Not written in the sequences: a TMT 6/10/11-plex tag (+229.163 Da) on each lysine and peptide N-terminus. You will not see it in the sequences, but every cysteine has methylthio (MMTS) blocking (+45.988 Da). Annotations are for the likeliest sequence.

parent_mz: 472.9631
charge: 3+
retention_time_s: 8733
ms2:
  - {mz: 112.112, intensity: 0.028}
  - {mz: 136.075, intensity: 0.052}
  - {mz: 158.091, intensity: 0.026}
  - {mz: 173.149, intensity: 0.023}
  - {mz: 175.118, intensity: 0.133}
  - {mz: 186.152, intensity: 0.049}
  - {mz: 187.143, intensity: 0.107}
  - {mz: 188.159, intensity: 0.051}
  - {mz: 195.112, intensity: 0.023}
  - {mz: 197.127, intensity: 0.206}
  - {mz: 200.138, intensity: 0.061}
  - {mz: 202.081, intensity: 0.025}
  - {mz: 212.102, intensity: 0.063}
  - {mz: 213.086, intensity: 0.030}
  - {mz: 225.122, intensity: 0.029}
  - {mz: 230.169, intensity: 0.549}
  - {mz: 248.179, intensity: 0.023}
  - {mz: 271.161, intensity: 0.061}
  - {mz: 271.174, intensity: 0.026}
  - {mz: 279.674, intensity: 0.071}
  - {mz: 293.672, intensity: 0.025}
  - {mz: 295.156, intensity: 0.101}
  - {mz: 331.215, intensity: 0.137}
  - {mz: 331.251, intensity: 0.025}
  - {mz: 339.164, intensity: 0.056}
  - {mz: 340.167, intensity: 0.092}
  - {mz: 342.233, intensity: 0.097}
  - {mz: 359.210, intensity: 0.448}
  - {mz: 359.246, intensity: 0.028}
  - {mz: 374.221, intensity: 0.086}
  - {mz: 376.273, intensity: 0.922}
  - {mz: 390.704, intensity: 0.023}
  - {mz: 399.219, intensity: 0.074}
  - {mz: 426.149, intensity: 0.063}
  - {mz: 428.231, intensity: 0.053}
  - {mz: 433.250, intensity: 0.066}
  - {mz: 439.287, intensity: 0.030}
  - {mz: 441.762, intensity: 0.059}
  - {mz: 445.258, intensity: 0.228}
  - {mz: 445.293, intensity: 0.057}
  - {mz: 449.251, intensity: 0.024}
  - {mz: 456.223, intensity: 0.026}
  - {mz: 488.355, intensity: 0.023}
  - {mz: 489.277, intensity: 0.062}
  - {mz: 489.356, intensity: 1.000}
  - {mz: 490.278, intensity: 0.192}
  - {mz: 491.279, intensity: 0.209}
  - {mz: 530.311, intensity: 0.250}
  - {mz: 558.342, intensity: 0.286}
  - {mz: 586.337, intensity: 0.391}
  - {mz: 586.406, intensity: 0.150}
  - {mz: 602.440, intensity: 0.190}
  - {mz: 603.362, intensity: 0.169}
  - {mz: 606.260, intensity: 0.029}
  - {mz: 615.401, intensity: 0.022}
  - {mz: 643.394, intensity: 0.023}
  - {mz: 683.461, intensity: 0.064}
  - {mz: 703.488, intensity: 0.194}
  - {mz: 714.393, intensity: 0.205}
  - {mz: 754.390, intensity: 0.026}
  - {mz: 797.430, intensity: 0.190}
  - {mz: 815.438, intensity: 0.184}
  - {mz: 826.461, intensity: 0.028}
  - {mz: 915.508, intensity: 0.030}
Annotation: y1 +K at 376.273; y2 +L at 489.356; y3 +L at 602.440; y4 +T at 703.488; b1 +E at 359.210; b3 +NI at 586.337; b4 +Q at 714.393; b5 +T at 815.438; y1-17 at 359.246; b2-17 at 456.223; b5-18 at 797.430; a1 at 331.215; a2 at 445.258; a3 at 558.342; tag ion at 230.169
Best hit: ENIQTLLK
Reliability: almost certain
Modified residues: only the fixed ones
Monoisotopic mass: 1415.8754 Da
Precursor mass error: -5.6 ppm
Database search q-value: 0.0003
Source protein: Ankycorbin (Rai14, Q5U312)
Organism: Rattus norvegicus
Order not fixed by the main ion series: N2-I3
Probable second peptide in the scan: GSVGIGGSAVPPPPIK [z=4] - b2 at 374.221; b4 at 530.311; y3 at 586.406; b5 at 643.394; y4 at 683.461; b9 at 915.508

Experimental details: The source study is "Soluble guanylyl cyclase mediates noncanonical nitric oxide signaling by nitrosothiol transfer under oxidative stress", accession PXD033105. Organisms in this study: Mus musculus and Rattus norvegicus. Enzymatic digestion was performed using trypsin. Mass spectrometer: Q Exactive HF.